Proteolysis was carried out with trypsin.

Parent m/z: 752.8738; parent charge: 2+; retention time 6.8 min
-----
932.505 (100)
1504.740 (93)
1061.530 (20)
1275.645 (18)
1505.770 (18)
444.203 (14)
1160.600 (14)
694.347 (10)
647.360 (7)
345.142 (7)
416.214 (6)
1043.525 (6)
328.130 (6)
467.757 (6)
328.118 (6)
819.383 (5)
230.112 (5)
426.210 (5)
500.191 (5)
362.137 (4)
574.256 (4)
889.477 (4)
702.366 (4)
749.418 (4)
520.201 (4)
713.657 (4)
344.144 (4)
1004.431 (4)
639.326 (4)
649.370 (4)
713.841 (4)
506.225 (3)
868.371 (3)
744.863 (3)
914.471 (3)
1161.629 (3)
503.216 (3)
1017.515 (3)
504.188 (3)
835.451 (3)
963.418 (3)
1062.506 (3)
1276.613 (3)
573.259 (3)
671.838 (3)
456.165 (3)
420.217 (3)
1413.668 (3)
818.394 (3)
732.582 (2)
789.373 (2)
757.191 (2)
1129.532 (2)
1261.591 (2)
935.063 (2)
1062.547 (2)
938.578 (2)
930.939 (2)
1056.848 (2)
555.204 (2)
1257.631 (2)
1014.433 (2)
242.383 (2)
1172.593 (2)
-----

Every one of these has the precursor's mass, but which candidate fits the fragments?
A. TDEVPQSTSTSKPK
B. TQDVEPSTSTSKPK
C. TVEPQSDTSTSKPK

Candidate B. Matched b and y ions per candidate: 4 for A, 12 for B and 3 for C.

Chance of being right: 99%
Fragment matches: y6 (647.36), y8 (835.45), y9 (932.51), y10 (1061.53), y11 (1160.60), y12 (1275.65), y13(2+) (702.37), b2 (230.11), b3 (345.14), b4 (444.20), b5 (573.26), b12 (1261.59), y10-H2O (1043.53), y12-H2O (1257.63), b3-NH3 (328.12), a4 (416.21), precursor (1504.74), DVE internal (344.14)